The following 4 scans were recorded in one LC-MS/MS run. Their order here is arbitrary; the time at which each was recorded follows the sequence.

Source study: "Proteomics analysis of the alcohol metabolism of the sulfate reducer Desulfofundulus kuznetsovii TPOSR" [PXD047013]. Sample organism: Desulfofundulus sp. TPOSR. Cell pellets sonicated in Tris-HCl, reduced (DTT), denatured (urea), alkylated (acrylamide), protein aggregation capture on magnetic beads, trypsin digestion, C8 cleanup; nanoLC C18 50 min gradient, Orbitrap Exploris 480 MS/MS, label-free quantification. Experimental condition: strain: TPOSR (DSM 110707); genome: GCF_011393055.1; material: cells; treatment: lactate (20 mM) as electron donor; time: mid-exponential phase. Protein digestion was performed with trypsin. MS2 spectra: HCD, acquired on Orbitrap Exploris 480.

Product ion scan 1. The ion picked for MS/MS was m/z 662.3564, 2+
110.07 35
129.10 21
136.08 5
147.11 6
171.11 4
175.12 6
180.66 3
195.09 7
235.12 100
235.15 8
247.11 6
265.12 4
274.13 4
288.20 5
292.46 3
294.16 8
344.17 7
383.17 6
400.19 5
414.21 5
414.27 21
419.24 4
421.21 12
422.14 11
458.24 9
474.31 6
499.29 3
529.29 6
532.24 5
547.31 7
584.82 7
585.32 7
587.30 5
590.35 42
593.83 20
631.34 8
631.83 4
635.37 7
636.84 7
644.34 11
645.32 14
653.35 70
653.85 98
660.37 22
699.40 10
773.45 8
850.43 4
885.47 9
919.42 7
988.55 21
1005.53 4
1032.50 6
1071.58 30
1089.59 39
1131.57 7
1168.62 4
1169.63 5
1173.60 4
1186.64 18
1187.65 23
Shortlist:
* HPTNTLGEVISR | 99%
Explained peaks: 110.07 is immonium H | 171.11 is internal-LG | 175.12 is y1+ | 235.12 is b2+ | 474.31 is y4+ | 584.82 is y11-H2O++ | 585.32 is y11-NH3++ | 593.83 is y11++ | 653.35 is p-H2O++ | 653.85 is p-NH3++ | 660.37 is y6+ | 773.45 is y7+ | 988.55 is y9+ | 1071.58 is y10-H2O+ | 1089.59 is y10+ | 1131.57 is b11-H2O+ | 1169.63 is y11-NH3+ | 1186.64 is y11+ | 1187.65 is y11+ isotope
Eluted at 18.5 min

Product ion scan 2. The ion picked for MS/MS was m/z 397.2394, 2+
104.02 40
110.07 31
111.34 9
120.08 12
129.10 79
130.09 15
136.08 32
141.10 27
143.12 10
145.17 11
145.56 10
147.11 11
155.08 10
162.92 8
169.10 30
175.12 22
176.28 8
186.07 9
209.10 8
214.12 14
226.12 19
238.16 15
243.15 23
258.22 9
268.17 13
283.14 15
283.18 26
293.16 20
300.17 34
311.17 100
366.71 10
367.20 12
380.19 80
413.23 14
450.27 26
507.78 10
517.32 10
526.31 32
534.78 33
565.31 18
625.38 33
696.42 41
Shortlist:
* PAVIHTR | 98%
Explained peaks: 110.07 is immonium H | 141.10 is a2+ | 169.10 is b2+ | 175.12 is y1+ | 268.17 is b3+ | 413.23 is y3+ | 526.31 is y4+ | 625.38 is y5+ | 696.42 is y6+
Eluted at 10.3 min

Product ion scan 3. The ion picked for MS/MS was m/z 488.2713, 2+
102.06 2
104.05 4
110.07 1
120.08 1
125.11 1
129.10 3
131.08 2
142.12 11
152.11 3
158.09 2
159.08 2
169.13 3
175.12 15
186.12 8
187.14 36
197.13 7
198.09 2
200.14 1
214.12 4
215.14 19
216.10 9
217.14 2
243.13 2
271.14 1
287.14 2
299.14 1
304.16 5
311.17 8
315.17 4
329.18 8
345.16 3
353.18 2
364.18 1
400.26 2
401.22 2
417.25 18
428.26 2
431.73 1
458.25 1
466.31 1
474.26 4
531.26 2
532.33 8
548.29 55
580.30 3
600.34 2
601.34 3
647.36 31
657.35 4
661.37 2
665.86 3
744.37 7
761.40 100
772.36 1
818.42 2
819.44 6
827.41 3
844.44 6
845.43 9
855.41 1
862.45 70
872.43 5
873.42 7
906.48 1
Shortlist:
* ITNVMLER | 99%
Explained peaks: 102.06 is immonium E | 104.05 is immonium M | 158.09 is y1-NH3+ | 175.12 is y1+ | 186.12 is internal-NV-CO | 187.14 is a2+ | 197.13 is b2-H2O+ | 198.09 is internal-TN-H2O | 214.12 is internal-NV | 215.14 is b2+ | 216.10 is internal-TN | 243.13 is internal-LE | 287.14 is y2-NH3+ | 304.16 is y2+ | 311.17 is b3-H2O+ | 315.17 is internal-TNV | 329.18 is b3+ | 345.16 is internal-NVM | 417.25 is y3+ | 428.26 is b4+ | 431.73 is y7++ | 531.26 is y4-NH3+ | 548.29 is y4+ | 647.36 is y5+ | 744.37 is y6-NH3+ | 761.40 is y6+ | 844.44 is y7-H2O+ | 845.43 is y7-NH3+ | 862.45 is y7+
Eluted at 21.0 min

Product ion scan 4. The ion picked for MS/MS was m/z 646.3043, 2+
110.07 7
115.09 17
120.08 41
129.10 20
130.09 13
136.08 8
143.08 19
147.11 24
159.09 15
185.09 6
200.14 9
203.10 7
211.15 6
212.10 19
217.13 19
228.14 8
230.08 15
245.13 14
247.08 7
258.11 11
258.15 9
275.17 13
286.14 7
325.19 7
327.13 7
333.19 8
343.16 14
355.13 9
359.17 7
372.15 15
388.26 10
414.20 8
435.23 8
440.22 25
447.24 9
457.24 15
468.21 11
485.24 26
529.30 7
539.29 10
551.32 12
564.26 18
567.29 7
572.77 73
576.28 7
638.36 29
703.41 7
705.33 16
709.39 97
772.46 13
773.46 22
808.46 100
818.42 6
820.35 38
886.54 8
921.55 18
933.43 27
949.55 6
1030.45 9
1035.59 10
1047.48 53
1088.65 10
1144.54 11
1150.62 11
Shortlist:
* FPNLDEENWK | 99%
Explained peaks: 120.08 is immonium F | 129.10 is y1-H2O+ | 130.09 is y1-NH3+ | 147.11 is y1+ | 159.09 is immonium W | 217.13 is a2+ | 245.13 is b2+ | 325.19 is internal-PNL | 333.19 is y2+ | 343.16 is internal-NLD | 359.17 is b3+ | 440.22 is internal-PNLD | 447.24 is y3+ | 564.26 is y9-NH3++ | 572.77 is y9++ | 576.28 is y4+ | 705.33 is y5+ | 820.35 is y6+ | 933.43 is y7+ | 1030.45 is y8-NH3+ | 1047.48 is y8+ | 1144.54 is y9+
Eluted at 30.5 min